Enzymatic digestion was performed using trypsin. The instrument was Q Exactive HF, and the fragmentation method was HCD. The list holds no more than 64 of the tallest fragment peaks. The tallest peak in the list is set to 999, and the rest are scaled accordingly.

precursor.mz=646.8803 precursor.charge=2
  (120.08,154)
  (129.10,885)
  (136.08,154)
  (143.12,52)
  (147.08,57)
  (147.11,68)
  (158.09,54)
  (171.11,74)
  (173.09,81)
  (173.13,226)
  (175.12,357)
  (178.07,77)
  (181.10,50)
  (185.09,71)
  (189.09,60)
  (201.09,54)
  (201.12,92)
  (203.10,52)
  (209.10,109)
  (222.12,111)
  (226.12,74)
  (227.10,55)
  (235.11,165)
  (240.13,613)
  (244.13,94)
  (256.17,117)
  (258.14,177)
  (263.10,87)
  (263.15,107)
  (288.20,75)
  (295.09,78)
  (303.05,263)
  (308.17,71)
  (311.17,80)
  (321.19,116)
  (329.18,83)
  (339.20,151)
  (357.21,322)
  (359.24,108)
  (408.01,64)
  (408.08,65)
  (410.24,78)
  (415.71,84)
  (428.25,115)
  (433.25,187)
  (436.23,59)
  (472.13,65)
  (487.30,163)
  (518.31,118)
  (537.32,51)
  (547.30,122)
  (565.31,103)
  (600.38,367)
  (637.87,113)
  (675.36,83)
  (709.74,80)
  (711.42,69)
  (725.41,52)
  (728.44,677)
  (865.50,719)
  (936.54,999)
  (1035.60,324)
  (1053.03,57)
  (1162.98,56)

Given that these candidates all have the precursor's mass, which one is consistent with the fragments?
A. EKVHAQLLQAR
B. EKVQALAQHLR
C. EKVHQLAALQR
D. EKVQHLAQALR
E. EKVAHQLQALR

Option E. Matched fragment ions of the b and y series: 10 for A, 7 for B, 7 for C, 9 for D and 15 for E.

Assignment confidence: 99%
Annotation: 936.54 [y8]; 865.50 [y7]; 728.44 [y6]; 240.13 [b2-H2O]; 600.38 [y5]; 175.12 [y1]; 1035.60 [y9]; 357.21 [b3]; 433.25 [y7^2]; 258.14 [b2]; 487.30 [y4]; 339.20 [b3-H2O]; 547.30 [b5-H2O]; 518.31 [y9^2]; 428.25 [b4]; 637.87 [p-H2O^2]; 209.10 [internal-AH]; 359.24 [y3]; 565.31 [b5]; 675.36 [b6-H2O]; 410.24 [b4-H2O]; 288.20 [y2]; 171.11 [internal-VA]; 308.17 [internal-VAH]; 711.42 [y6-NH3]; 436.23 [internal-VAHQ]; 158.09 [y1-NH3]; 143.12 [internal-VA-CO]; 537.32 [a5]